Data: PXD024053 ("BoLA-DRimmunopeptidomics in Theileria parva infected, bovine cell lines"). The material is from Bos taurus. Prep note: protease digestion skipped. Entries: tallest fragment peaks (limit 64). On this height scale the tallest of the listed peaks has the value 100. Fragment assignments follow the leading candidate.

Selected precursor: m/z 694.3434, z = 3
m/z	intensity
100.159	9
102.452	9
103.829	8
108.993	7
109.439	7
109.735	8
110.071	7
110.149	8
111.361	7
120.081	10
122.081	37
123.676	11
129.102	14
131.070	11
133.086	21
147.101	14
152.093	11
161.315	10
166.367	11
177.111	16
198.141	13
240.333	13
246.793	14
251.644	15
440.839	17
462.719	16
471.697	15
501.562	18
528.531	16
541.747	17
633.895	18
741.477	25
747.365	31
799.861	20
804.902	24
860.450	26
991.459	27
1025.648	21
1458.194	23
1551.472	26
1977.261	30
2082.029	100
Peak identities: {"747.365": "y6", "860.450": "y7", "991.459": "b8", "110.071": "immonium H"}
Ranked matches:
- (pyro)-QSYLIHEHMVITDRIEN (confidence 60%)
- something else (confidence 40%)
Measured neutral mass: 2080.008 Da